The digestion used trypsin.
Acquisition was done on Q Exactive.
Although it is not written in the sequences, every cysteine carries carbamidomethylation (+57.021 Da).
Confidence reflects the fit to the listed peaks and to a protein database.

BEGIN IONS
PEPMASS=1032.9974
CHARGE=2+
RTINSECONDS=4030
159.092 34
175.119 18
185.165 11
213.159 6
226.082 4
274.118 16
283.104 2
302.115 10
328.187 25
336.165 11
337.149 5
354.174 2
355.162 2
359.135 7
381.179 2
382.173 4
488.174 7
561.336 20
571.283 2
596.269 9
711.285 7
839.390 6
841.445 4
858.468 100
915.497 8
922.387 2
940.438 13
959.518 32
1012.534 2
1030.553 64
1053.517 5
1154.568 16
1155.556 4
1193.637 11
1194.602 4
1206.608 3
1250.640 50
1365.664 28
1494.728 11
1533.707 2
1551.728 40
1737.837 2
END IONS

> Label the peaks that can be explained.
175.119  y(1)
561.336  y(5)
858.468  y(8)
959.518  y(9)
1030.553  y(10)
1250.640  y(12)
1365.664  y(13)
1551.728  y(15)
213.159  b(2)
328.187  b(3)
571.283  b(5)
841.445  y(8)-NH3
1012.534  y(10)-H2O
1533.707  y(15)-H2O
185.165  a(2)
274.118  internal-DW-CO
302.115  internal-DW
359.135  internal-DWG
159.092  imm(W)

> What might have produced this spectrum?
#1 VLDWGEDGYATPAETTALR [confident, 99%]

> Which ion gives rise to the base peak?
The peak at m/z 858.468 is y(8): the last 8 residues (PAETTALR), charge 1+.

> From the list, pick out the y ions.
y1, y5, y8, y9, y10, y12, y13 and y15.

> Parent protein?
(thale cress) hypothetical protein (AT9943_LOCUS14375, A0A7G2EX61), residues 111 to 129; number of other genes with the same peptide: 1.